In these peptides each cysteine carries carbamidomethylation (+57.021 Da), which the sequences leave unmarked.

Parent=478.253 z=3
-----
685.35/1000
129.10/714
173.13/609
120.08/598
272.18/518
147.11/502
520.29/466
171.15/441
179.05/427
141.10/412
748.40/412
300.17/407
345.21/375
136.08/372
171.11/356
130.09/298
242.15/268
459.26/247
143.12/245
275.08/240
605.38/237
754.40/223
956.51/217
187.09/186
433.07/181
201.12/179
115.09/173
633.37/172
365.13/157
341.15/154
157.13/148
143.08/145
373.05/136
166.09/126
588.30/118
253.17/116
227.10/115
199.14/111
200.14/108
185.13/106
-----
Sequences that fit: {"VR(+14.02)YSLDPENPTK": "85%"}
Modified residues: methylation on R2 | Molecular formula: C63H101N17O21 | Monoisotopic mass: 1431.7358 Da | Bond coverage: 7 of 11 | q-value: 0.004 | Protein match: Large ribosomal subunit protein uL22 (Rpl17, Q9CPR4) | Taxon: Mus musculus | Measured neutral mass: 1431.737 Da
Fragment ions:
-----
685.35/1000 [y6]
129.10/714 [y1-18]
173.13/609 [?]
120.08/598 [?]
272.18/518 [?]
147.11/502 [y1]
520.29/466 [b4]
171.15/441 [?]
179.05/427 [?]
141.10/412 [?]
748.40/412 [b6]
300.17/407 [?]
345.21/375 [y3]
136.08/372 [immonium Y]
171.11/356 [?]
130.09/298 [y1-17]
242.15/268 [?]
459.26/247 [y4]
143.12/245 [?]
275.08/240 [?]
605.38/237 [a5]
754.40/223 [?]
956.51/217 [?]
187.09/186 [?]
433.07/181 [?]
201.12/179 [?]
115.09/173 [?]
633.37/172 [b5]
365.13/157 [?]
341.15/154 [internal PEN]
157.13/148 [?]
143.08/145 [?]
373.05/136 [?]
166.09/126 [?]
588.30/118 [y5]
253.17/116 [b2-17]
227.10/115 [?]
199.14/111 [?]
200.14/108 [?]
185.13/106 [?]
-----

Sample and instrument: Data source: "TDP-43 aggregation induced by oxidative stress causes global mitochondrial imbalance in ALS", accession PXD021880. Sample from Mus musculus. Digestion: trypsin. Data acquired on Q Exactive HF. The software merged each recognised isotope cluster into one peak at charge 1.